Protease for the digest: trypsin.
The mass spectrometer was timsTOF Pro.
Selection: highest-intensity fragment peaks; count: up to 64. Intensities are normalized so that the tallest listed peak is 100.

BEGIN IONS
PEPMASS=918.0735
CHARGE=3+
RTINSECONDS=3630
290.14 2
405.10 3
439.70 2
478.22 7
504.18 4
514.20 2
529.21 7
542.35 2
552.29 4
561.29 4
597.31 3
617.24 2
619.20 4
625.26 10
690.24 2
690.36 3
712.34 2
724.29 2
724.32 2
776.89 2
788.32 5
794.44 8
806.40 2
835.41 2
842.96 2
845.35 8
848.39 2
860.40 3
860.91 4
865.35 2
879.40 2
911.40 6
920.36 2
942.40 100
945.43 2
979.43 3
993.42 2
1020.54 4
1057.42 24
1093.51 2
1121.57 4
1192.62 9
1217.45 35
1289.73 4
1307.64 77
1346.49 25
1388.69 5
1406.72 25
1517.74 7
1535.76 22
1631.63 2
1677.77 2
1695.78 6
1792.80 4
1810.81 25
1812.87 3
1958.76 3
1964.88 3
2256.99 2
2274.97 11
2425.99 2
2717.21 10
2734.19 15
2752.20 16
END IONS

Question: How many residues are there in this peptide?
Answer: Its length is 24 residues.

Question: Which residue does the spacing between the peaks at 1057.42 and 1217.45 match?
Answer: They sit 160.03 apart, and that matches cysteine (C) with carbamidomethylation (residue mass 160.03).

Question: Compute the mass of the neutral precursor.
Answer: It is 2751.199 Da, since (m/z − 1.00728) × 3 gives that value.

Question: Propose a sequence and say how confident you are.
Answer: LTLTLHDPETADVEC(cam)DPGYM(ox)STDR (99%)

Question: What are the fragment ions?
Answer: y2+ 290.14, y4+ 478.22, internal DVEC(cam) 504.18, y9++ 529.21, b5+ 542.35, b10-H2O++ 552.29, b10++ 561.29, y5+ 625.26, y6+ 788.32, b7+ 794.44, y7+ 845.35, b15++ 848.39, y8+ 942.40, b17-H2O++ 945.43, y9-CH4SO+ 993.42, b9+ 1020.54, y9+ 1057.42, b10+ 1121.57, b11+ 1192.62, y10+ 1217.45, b12+ 1307.64, y11+ 1346.49, b13-H2O+ 1388.69, b13+ 1406.72, b14-H2O+ 1517.74, b14+ 1535.76, y14+ 1631.63, b15-H2O+ 1677.77, b15+ 1695.78, b16-H2O+ 1792.80, b16+ 1810.81, y17+ 1958.76, b18+ 1964.88, b20-H2O+ 2256.99, b20+ 2274.97, p+ 2752.20

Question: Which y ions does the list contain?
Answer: y2, y4, y5, y6, y7, y8, y9, y10, y11, y14 and y17.

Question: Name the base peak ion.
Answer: m/z 942.40, ion y8+, the last 8 residues (PGYMSTDR), charge 1+.

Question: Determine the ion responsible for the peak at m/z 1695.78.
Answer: The m/z 1695.78 peak is b15+, meaning the first 15 residues (LTLTLHDPETADVEC), charge 1+.

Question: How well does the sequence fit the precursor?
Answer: Calculated m/z 918.0741 implies an error of -0.6 ppm.